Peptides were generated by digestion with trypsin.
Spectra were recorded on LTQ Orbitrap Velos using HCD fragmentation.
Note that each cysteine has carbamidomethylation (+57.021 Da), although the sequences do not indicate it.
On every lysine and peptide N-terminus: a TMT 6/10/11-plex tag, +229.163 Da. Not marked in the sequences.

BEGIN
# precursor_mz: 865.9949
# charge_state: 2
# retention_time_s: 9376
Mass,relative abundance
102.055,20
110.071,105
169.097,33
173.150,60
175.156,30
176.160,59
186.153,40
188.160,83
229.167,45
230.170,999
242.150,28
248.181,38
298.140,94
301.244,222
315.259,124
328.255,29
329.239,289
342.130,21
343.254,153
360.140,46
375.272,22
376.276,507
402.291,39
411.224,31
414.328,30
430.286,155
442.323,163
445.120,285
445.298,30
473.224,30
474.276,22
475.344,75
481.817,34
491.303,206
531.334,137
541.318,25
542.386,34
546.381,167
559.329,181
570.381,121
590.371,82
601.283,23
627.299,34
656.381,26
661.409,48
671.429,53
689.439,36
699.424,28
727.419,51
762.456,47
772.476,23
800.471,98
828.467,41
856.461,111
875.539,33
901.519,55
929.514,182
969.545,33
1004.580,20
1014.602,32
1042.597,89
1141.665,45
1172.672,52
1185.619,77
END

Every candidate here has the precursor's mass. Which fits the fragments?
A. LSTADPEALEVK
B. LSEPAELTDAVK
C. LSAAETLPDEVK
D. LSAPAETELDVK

B = LSEPAELTDAVK.

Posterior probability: 0.90
Explained peaks:
* 230.170 = whole tag
* 376.276 = y1
* 559.329 = b3
* 546.381 = y3
* 430.286 = b2
* 343.254 = b1
* 531.334 = a3
* 315.259 = a1
* 856.461 = b6
* 298.140 = int(EPA)
* 1185.619 = b9
* 475.344 = y2
* 1172.672 = y9
* 727.419 = b5
* 661.409 = y4
* 762.456 = y5
* 828.467 = a6
* 402.291 = a2
* 627.299 = int(PAELTD)
* 875.539 = y6
* 969.545 = b7
* 411.224 = int(PAEL)
* 699.424 = a5
* 656.381 = b4
* 541.318 = b3-H2O
* 1004.580 = y7
* 102.055 = imm E